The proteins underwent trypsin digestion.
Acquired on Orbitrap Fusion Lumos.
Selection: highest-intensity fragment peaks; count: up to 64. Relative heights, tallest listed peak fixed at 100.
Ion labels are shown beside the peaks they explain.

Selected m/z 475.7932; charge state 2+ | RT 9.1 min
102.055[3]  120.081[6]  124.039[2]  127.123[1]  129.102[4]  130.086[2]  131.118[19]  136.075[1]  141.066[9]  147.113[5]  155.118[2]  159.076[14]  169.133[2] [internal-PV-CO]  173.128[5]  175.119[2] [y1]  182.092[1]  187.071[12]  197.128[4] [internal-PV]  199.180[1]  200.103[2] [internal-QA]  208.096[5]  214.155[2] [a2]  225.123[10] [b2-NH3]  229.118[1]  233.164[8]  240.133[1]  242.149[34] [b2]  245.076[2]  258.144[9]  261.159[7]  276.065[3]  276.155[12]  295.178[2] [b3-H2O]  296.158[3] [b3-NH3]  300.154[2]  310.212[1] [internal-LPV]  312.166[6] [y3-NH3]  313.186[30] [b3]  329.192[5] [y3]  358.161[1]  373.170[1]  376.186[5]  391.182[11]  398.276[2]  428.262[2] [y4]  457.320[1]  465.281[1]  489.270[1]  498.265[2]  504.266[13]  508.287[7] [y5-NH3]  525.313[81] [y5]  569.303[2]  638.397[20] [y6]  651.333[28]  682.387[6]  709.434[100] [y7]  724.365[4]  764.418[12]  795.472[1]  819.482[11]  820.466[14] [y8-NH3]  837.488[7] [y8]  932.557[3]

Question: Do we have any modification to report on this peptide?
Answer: No, there is none to report.

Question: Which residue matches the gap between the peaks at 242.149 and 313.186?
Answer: Gap of 71.037 observed, consistent with residue mass 71.037 for alanine (A).

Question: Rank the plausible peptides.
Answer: LQALPVGPR
Posterior probability: 0.99
Could also be: -

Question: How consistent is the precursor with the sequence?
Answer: m/z calculated: 475.7927. Resulting error: +1.0 ppm.

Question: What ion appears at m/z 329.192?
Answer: m/z 329.192 corresponds to y3, i.e. the last 3 residues (GPR), charge 1+.

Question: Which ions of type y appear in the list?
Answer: y1, y3, y4, y5, y6, y7 and y8.

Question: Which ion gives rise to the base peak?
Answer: The peak at m/z 709.434 is the ion y7, which here means the last 7 residues (ALPVGPR), charge 1+.